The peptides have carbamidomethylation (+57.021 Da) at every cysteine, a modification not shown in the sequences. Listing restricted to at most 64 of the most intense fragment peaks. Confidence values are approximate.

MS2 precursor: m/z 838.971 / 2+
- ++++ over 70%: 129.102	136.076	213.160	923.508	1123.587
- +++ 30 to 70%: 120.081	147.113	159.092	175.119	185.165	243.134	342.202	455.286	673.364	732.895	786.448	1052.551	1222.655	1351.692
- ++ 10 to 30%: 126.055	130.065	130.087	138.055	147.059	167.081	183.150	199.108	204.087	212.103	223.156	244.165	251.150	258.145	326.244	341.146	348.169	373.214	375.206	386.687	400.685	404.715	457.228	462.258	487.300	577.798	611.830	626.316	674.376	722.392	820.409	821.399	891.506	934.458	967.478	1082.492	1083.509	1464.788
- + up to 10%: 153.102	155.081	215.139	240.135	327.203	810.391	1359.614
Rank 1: LVLEVAQ(+0.98)HLGENVVR - very high, 99%
Modified residues: deamidation on Q7
Molecular formula: C74H125N21O23
Calculated monoisotopic mass: 1675.9257 Da
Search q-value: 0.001
Precursor neutral mass: 1675.927 Da
Peak identities: 175.12: y(1) +R; 487.30: y(4) +NVV; 673.36: y(6) +GE; 786.45: y(7) +L; 923.51: y(8) +H; 462.26: y(8)++; 1052.55: y(9) +Q(+0.98); 1123.59: y(10) +A; 1222.66: y(11) +V; 611.83: y(11)++; 1351.69: y(12) +E; 1464.79: y(13) +L; 732.90: y(13)++; 213.16: b(2) +LV; 326.24: b(3) +L; 455.29: b(4) +E; 185.17: a(2); 215.14: internal LE-CO; 223.16: internal HL-CO; 243.13: internal LE; 251.15: internal HL; 342.20: internal VLE

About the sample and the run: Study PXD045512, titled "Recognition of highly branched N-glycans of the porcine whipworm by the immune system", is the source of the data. Organism of origin: Trichuris suis. The peptides come from proteins digested with trypsin. The mass spectrometer used for acquisition was Q Exactive.